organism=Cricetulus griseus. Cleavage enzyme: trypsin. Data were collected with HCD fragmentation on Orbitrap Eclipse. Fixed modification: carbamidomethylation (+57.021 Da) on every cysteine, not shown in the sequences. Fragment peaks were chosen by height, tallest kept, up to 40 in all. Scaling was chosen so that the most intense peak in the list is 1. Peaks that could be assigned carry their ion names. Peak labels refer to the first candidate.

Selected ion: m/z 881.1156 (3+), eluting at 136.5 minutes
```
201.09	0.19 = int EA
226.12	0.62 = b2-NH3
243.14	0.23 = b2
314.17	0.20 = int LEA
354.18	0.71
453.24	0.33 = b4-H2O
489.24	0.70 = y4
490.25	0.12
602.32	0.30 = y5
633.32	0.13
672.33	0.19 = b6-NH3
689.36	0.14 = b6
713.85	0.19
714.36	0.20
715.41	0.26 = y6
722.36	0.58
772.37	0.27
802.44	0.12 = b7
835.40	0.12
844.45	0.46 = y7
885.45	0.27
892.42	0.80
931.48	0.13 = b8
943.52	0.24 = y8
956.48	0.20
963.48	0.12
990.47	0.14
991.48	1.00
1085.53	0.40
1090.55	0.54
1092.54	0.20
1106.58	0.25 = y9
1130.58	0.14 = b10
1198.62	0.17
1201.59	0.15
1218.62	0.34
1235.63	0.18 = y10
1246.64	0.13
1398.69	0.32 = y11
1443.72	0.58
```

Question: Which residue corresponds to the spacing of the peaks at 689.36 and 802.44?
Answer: The residue mass of leucine or isoleucine (L/I) is 113.08, which matches the gap of 113.08.

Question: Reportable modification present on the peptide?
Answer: The answer is no.

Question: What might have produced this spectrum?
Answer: NKDIAFLEAQIYEYVEILGEQR
Est. probability: 0.99